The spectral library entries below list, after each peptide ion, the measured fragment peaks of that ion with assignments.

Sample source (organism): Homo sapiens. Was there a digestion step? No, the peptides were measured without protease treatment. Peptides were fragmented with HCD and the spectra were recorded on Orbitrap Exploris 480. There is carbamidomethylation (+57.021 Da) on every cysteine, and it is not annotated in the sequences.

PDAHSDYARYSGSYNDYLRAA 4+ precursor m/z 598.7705
110.071 (20.1) = imm H
115.087 (3.5)
119.049 (5.1)
120.081 (8.6)
129.102 (52.4)
130.050 (3.2)
136.076 (100.0) = imm Y
141.102 (3.0)
156.077 (2.9)
169.098 (3.1)
171.150 (4.5)
185.092 (3.1) = a2
197.099 (2.9)
199.108 (2.9)
199.144 (2.9)
201.124 (5.2)
209.102 (3.7) = int. AH
213.087 (7.0) = b2
226.119 (5.1)
230.077 (3.3) = int. ND
251.102 (4.7) = int. YS
253.167 (3.8)
261.157 (3.2)
284.124 (3.6) = b3
317.193 (12.7) = y3
393.192 (6.0)
421.183 (5.3) = b4
425.262 (3.6)
430.277 (36.6) = y4
538.302 (3.7)
544.306 (7.0)
563.294 (3.1)
581.300 (10.0)
589.839 (4.6)
590.361 (5.6)
592.668 (4.0)
592.995 (3.7)
593.339 (24.1) = y5
594.353 (7.0)
603.331 (3.2)
623.242 (3.2) = b6
651.777 (4.5) = b12-H2O^2
660.785 (10.4) = b12^2
681.792 (3.5)
682.334 (3.0)
690.295 (6.6)
695.292 (14.4) = b13-H2O^2
704.301 (27.0) = b13^2
708.369 (18.2) = y6
763.377 (4.5)
771.836 (5.3)
776.826 (3.1) = b14-H2O^2
785.835 (4.4) = b14^2
786.339 (4.7) = b14^2 iso1
798.425 (2.7)
805.392 (6.9) = y7-NH3
822.413 (11.8) = y7
833.379 (2.7)
843.352 (3.1)
885.430 (3.0)
891.859 (4.3) = b16-NH3^2
900.365 (6.9) = b16^2
986.948 (3.6)
1380.565 (2.7)
Match confidence: 99%

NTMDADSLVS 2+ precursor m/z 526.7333
112.076 (11.8)
113.097 (7.5)
114.055 (8.9)
116.071 (10.2)
120.081 (15.7)
128.071 (8.0)
129.067 (7.7)
129.102 (55.2)
130.051 (7.5)
130.086 (8.9)
133.062 (8.4)
136.075 (15.0)
141.102 (6.6)
143.082 (12.2)
143.118 (6.6)
145.062 (6.5)
147.102 (33.4)
155.119 (8.1)
157.097 (13.0)
165.069 (14.7)
171.077 (10.3)
173.129 (6.8)
187.108 (11.8) = y2-H2O
188.104 (23.2) = a2
190.072 (8.0)
190.144 (6.4)
198.088 (7.3) = b2-H2O
201.125 (7.7)
205.119 (41.8) = y2
213.125 (6.6)
216.098 (34.7) = b2
264.181 (12.2)
267.148 (17.1)
295.144 (14.0)
314.171 (7.7)
324.202 (10.7)
329.129 (6.5) = b3-H2O
398.206 (7.9)
433.139 (12.6) = int. MDAD
444.154 (8.3) = b4-H2O
445.142 (11.3) = b4-NH3
462.164 (14.3) = b4
484.203 (7.7)
508.306 (36.2)
509.275 (100.0)
515.193 (7.6) = b5-H2O
516.178 (8.7) = b5-NH3
517.309 (6.7)
517.800 (9.3)
533.203 (11.4) = b5
534.189 (6.7)
630.223 (9.0) = b6-H2O
631.213 (8.2)
648.230 (10.5) = b6
699.257 (11.2)
700.234 (12.0)
716.295 (7.9)
717.251 (35.3) = b7-H2O
718.235 (18.9) = b7-NH3
735.264 (26.3) = b7
742.331 (18.1)
813.315 (10.3)
830.336 (10.5) = b8-H2O
831.323 (10.7) = b8-NH3
Match confidence: 99%

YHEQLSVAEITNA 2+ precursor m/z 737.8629
110.071 (30.5) = imm H
115.087 (6.9)
120.081 (14.4)
127.087 (3.9)
129.066 (5.3)
129.102 (100.0)
130.050 (8.0)
136.076 (18.9) = imm Y
141.066 (3.5)
141.103 (4.7)
143.082 (5.1)
155.081 (7.9)
155.118 (3.7)
157.098 (4.2)
159.076 (5.4)
169.097 (6.7)
169.134 (5.3)
170.044 (4.6)
173.092 (5.3)
183.149 (8.3)
185.092 (5.4)
187.071 (11.9) = y2-NH3
187.144 (4.1)
197.129 (4.0)
199.071 (3.6)
201.087 (9.8)
204.098 (5.4) = y2
211.145 (3.4)
213.087 (6.5)
215.139 (4.9)
216.098 (9.5)
217.082 (4.6)
226.119 (12.5)
226.155 (3.9)
240.134 (9.1)
241.082 (7.5)
244.130 (4.5)
250.119 (20.4)
270.110 (3.9)
278.114 (14.1)
288.121 (5.8) = y3-NH3
301.129 (5.3) = b2
305.146 (5.4) = y3
316.114 (4.0)
407.156 (7.9)
587.764 (4.3)
588.267 (5.7)
652.276 (7.9)
652.790 (4.8)
653.295 (4.9) = b5-H2O
671.311 (9.3) = b5
719.400 (7.6)
720.399 (8.6)
740.329 (3.8) = b6-H2O
758.344 (4.7) = b6
826.400 (3.6)
829.425 (3.8)
839.403 (8.6) = b7-H2O
857.411 (7.8) = b7
897.448 (4.6)
928.447 (13.1) = b8
1057.491 (21.8) = b9
1058.509 (6.6)
1170.582 (5.1) = b10
Match confidence: 99%